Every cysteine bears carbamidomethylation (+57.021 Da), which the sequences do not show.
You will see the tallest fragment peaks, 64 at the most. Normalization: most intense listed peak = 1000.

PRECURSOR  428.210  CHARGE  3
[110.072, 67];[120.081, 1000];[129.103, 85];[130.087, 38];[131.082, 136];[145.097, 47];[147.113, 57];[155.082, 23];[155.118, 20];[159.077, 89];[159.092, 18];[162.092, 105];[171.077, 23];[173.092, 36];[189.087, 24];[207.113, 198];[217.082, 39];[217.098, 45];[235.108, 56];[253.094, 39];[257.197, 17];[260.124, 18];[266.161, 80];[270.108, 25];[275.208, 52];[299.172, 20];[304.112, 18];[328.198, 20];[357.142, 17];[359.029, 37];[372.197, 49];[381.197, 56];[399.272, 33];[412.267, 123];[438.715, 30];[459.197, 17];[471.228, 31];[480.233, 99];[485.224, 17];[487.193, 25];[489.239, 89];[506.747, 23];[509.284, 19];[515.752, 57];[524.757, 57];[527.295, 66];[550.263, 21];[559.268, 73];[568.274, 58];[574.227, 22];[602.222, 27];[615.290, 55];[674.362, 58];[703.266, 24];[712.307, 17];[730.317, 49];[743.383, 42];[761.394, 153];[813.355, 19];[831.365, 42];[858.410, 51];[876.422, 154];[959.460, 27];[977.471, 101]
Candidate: FSATDSFDHKK
Estimated confidence: good
Close rivals: none in contention
Modifications: none
Molecular formula: C57H83N15O19
Share of listed intensity explained: 84%
Bond coverage: 10 of 10
Source protein: Parvalbumin alpha (PVALB, P20472)
Taxon: Homo sapiens
Measured neutral mass: 1281.608 Da
Stretches of unproven order: none
Fragment annotation: {"110.072": "Imm-H", "120.081": "Imm-F", "129.103": "y(1)-H2O", "130.087": "y(1)-NH3", "131.082": "int. SA-CO", "145.097": "int. AT-CO", "147.113": "y(1)", "155.082": "int. AT-H2O", "159.077": "int. SA", "173.092": "int. AT", "189.087": "int. TD-CO", "207.113": "a(2)", "217.082": "int. TD", "217.098": "b(2)-H2O", "235.108": "b(2)", "253.094": "int. DH", "257.197": "y(2)-H2O", "260.124": "int. SAT", "266.161": "int. HK", "275.208": "y(2)", "304.112": "int. TDS", "372.197": "y(6)-H2O(2+)", "381.197": "y(6)(2+)", "412.267": "y(3)", "438.715": "y(7)(2+)", "480.233": "y(8)-H2O(2+)", "487.193": "int. SFDH", "489.239": "y(8)(2+)", "509.284": "y(4)-H2O", "515.752": "y(9)-H2O(2+)", "524.757": "y(9)(2+)", "527.295": "y(4)", "559.268": "y(10)-H2O(2+)", "568.274": "y(10)(2+)", "674.362": "y(5)", "743.383": "y(6)-H2O", "761.394": "y(6)", "858.410": "y(7)-H2O", "876.422": "y(7)", "959.460": "y(8)-H2O", "977.471": "y(8)"}

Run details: Species: Homo sapiens. Spectra were acquired by HCD fragmentation.